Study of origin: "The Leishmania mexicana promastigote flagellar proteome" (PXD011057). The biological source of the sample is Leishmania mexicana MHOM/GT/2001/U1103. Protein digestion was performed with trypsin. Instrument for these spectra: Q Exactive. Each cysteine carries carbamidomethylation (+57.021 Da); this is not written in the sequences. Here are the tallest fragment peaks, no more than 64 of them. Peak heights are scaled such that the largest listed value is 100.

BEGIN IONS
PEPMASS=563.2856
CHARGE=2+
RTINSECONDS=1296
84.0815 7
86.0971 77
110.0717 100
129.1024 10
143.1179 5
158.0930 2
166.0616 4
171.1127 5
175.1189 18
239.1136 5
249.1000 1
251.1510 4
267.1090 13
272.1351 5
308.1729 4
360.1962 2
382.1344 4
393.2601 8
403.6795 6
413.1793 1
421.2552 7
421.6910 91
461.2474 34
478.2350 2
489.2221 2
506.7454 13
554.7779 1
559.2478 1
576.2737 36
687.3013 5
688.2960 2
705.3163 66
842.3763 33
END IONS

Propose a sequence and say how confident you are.
LGIHEDTANR
Reliability: high
Runners-up: n/a

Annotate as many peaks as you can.
86.10,immonium L/I
110.07,immonium H
143.12,a2
158.09,y1-NH3
171.11,b2
175.12,y1
239.11,internal HE-CO
249.10,internal HE-H2O
251.15,internal IH
267.11,internal HE
272.14,y2-NH3
308.17,internal GIH
360.20,y3
382.13,internal HED
393.26,a4
413.18,y7-NH3²⁺
421.26,b4
421.69,y7²⁺
461.25,y4
478.24,y8²⁺
506.75,y9²⁺
554.78,precursor-NH3²⁺
559.25,y5-NH3
576.27,y5
687.30,y6-H2O
688.30,y6-NH3
705.32,y6
842.38,y7